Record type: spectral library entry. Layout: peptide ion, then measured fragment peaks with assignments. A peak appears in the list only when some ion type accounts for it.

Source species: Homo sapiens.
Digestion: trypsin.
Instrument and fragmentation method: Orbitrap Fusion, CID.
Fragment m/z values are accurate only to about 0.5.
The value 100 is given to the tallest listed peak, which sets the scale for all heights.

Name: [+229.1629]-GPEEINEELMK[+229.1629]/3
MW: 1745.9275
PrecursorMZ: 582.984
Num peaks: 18
375.26 2 y4++
376.29 35 y1
377.14 2 y1 isotope
499.83 8 b7++
507.33 41 y2
508.37 7 y2 isotope
564.38 47 b8++
620.94 100 b9++
642.38 1 b4
686.46 44 b10++
749.44 2 y4
755.42 5 b5
756.42 2 b5 isotope
869.42 3 b6
870.26 2 b6 isotope
998.47 2 b7
1127.64 7 b8
1128.60 4 b8 isotope
Match probability: 99%

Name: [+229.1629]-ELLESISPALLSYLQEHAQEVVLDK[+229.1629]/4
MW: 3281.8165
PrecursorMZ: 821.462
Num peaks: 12
376.22 22 y1
491.30 82 y2
492.36 13 y2 isotope
585.30 8 b3
586.30 11 y3-H2O
604.41 72 y3
605.46 17 y3 isotope
703.45 18 y4
802.53 10 y5
828.11 100 y20+++
1241.19 7 b20++
1241.96 19 y20++
Match probability: 99%

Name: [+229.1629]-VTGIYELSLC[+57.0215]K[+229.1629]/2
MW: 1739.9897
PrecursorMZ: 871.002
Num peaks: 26
301.28 10 a1
329.25 21 b1
376.29 16 y1
430.22 25 b2
487.21 31 b3
536.28 38 y2
572.33 25 a4
600.40 47 b4
649.26 26 y3
736.39 57 y4
763.40 32 b5
849.45 87 y5
862.13 30 p-H2O++
892.45 57 b6
978.58 37 y6
1005.58 49 b7
1074.66 10 b8-H2O
1092.69 24 b8
1141.70 100 y7
1142.85 8 y7 isotope
1187.77 28 b9-H2O
1254.71 11 y8
1311.87 66 y9
1365.73 14 b10
1412.85 78 y10
1413.68 11 y10 isotope
Match probability: 99%